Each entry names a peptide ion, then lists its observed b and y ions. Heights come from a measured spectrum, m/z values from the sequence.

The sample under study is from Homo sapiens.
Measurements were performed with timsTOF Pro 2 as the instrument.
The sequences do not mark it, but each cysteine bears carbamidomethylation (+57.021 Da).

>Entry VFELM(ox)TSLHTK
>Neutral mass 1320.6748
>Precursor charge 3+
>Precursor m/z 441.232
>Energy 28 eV
          MZ    abundance   Annotation
======================================
     946.503           10           y8
     833.419           62           y7
     686.383           90           y6
     585.336           42           y5
     498.303          100           y4
     489.271           62           b4
     473.755           55         y8^2
     385.219           54           y3
     376.187           70           b3
     343.695           53         y6^2
     248.160           69           y2
     247.144           47           b2

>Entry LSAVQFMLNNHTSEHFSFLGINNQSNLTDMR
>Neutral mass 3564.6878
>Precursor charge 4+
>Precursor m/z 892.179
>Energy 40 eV
          MZ    abundance   Annotation
======================================
    1622.796           12          y14
    1409.174           16        b25^2
    1365.658           25        b24^2
    1338.615           21        y23^2
    1301.629           22        b23^2
    1281.593           22        y22^2
    1255.625           19          b11
    1244.608           13        b22^2
    1224.572           10        y21^2
    1192.537           23          y10
    1187.586           41        b21^2
    1131.044           32        b20^2
    1105.518           24        y19^2
    1102.533           31        b19^2
    1078.495           25           y9
    1062.002           21        y18^2
    1045.991           20        b18^2
    1004.523           14           b9
     997.481           27        y17^2
     972.457           34        b17^2
     964.452           18           y8
     928.952           28        y16^2
     890.480           21           b8
     836.393          100           y7
     777.396           13           b7
     749.361           38           y6
     738.367            7        y13^2
     681.825           30        y12^2
     678.840           35        b12^2
     653.314           13        y11^2
     646.356           26           b6
     635.318           26           y5
     596.772           32        y10^2
     539.751           34         y9^2
     522.234           62           y4
     499.287           16           b5
     421.186           28           y3
     375.184            8         y6^2
     371.229           21           b4
     306.159           28           y2
     201.123           28           b2

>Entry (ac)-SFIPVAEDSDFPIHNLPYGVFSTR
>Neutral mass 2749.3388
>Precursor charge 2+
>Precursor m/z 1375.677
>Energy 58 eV
          MZ    abundance   Annotation
======================================
    1403.743           98          y12
    1290.659           35          y11
    1153.600           77          y10
    1103.489           77          b10
    1039.557           55           y9
     988.462          100           b9
     926.473           36           y8

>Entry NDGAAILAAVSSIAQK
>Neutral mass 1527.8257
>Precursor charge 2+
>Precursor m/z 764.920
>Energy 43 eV
          MZ    abundance   Annotation
======================================
    1299.763           23          y14
    1242.742           33          y13
    1171.704           33          y12
    1100.667           33          y11
     987.583           93          y10
     983.516           25          b11
     896.484           36          b10
     874.499           16           y9
     803.462           67           y8
     797.415           25           b9
     732.425           50           y7
     726.378           68           b8
     655.341           43           b7
     633.357           64           y6
     546.325           57           y5
     542.257           27           b6
     429.173           49           b5
     358.136          100           b4
     346.208           28           y3
     287.099           36           b3
     230.077           31           b2

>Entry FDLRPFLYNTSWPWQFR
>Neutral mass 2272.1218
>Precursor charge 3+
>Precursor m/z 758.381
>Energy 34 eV
          MZ    abundance   Annotation
======================================
    1540.758            5          b12
    1384.643           20          y10
    1354.679            5          b11
    1166.599           63           b9
    1107.537           34           y8
    1052.556           63           b8
    1006.489           32           y7
     919.457           46           y6
     912.449           32        b14^2
     889.493           23           b7
     776.409           34           b6
     770.883           30        b12^2
     733.378          100           y5
     692.825           62        y10^2
     677.843           43        b11^2
     636.325           55           y4
     634.327           44        b10^2
     629.341           51           b5
     611.294           51         y9^2
     583.803           24         b9^2
     554.272           52         y8^2
     532.288           37           b4
     526.782           45         b8^2
     503.748           38         y7^2
     460.232           55         y6^2
     450.246           36           y3
     388.708           50         b6^2
     367.193           58         y5^2
     322.187           34           y2